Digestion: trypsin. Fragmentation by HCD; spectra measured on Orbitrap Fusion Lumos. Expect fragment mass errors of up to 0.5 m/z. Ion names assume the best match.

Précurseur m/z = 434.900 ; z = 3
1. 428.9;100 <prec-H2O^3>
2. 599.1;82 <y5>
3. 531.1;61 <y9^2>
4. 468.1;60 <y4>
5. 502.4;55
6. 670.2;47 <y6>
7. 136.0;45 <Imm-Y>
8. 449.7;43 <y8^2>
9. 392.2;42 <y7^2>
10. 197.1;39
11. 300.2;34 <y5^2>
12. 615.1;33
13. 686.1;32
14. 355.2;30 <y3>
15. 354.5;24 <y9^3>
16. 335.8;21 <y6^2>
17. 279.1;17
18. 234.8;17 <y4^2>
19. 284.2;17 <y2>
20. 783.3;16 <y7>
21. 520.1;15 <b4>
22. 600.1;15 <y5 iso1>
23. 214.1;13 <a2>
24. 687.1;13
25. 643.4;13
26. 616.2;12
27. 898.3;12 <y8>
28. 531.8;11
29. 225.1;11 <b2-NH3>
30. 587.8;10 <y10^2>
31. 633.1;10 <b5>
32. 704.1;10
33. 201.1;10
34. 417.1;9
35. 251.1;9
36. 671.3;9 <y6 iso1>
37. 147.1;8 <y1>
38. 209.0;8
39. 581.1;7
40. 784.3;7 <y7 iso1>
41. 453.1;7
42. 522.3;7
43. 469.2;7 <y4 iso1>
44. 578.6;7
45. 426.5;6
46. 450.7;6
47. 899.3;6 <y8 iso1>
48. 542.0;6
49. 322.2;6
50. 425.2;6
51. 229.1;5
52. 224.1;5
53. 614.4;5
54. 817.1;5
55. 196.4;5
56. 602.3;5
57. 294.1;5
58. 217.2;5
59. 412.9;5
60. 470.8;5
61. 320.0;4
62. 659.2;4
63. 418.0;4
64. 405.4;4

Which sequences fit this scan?
QLYDLAMIAHK
Probability correct: 99%

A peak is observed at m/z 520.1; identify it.
Peak m/z 520.1 -> b4: the first 4 residues (QLYD), charge 1+.